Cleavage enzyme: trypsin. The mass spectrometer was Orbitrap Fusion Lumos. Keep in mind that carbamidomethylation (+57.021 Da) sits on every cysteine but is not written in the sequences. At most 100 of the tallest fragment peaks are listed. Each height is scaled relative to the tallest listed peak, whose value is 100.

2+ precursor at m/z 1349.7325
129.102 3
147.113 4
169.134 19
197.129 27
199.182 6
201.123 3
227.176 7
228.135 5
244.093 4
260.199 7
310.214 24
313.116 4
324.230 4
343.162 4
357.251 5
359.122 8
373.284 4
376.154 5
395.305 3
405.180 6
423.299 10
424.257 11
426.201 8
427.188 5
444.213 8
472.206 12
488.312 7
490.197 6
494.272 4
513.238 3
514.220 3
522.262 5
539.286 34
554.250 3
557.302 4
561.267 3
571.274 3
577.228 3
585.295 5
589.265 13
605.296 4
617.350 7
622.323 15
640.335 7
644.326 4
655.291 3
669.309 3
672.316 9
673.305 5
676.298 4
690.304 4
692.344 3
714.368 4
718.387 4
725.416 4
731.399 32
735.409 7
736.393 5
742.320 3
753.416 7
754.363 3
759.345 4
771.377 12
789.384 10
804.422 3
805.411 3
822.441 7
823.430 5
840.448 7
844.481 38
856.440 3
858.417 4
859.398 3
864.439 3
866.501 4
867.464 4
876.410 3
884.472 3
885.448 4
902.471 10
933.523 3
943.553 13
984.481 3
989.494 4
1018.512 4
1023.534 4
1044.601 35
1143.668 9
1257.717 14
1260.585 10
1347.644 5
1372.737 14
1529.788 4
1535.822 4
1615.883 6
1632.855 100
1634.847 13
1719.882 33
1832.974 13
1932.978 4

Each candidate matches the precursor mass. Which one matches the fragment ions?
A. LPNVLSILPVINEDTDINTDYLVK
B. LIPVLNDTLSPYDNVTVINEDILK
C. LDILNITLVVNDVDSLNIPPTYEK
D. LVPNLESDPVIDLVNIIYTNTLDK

Option: B; peptide: LIPVLNDTLSPYDNVTVINEDILK. Match counts for b and y ions: 2 for A, 20 for B, 1 for C and 4 for D.

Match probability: 99%
Matched peaks: 1632.855 y14; 844.481 y7; 1044.601 y9; 539.286 int. PVLND; 1719.882 y15; 731.399 y6; 197.129 int. PV; 310.214 int. IPV; 169.134 int. PV-CO; 1257.717 y11; 1372.737 y12; 943.553 y8; 589.265 int. PYDNV; 1832.974 y16; 472.206 int. INED; 424.257 int. PVLN; 423.299 b4; 1143.668 y10; 444.213 int. LNDT; 359.122 int. NED; 640.335 int. PVLNDT; 617.350 y5; 227.176 b2; 260.199 y2; 488.312 y4; 199.182 a2; 490.197 int. PYDN; 228.135 int. LN; 376.154 int. PYD; 343.162 int. LND; 147.113 y1; 1535.822 y13; 373.284 y3; 244.093 int. NE; 866.501 b8; 324.230 b3; 714.368 y6-NH3; 201.123 int. LS; 395.305 a4; 129.102 y1-H2O